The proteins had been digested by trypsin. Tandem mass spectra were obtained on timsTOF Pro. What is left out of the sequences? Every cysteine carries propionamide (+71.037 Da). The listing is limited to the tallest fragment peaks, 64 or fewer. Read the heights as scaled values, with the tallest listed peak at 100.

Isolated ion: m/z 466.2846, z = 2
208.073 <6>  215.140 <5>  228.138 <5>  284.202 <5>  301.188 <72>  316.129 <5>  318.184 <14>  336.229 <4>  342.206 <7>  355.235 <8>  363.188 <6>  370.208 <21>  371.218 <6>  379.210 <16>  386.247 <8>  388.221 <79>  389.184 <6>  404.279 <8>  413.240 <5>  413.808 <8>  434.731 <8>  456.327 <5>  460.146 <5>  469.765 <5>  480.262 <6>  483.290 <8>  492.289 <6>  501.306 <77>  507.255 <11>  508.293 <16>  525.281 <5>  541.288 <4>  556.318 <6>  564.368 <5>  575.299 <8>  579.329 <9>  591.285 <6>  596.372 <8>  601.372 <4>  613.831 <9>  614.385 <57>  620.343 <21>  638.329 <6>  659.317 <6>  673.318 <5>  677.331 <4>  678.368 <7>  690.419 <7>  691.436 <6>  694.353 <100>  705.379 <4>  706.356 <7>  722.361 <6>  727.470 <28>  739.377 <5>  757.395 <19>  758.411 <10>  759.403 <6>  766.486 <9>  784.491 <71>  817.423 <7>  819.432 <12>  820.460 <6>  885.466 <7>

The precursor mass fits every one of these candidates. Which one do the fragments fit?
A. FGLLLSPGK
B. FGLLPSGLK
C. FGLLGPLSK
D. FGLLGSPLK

FGLLLSPGK, labeled A. The b and y ion matches total 7 for A, 5 for B, 5 for C and 5 for D.

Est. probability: 99%
Peak annotations: y3 = 301.188; b3 = 318.184; y7-H2O^2 = 355.235; y4-H2O = 370.208; y4 = 388.221; y5-H2O = 483.290; y5 = 501.306; y6-H2O = 596.372; y6 = 614.385; y7 = 727.470; y8-H2O = 766.486; y8 = 784.491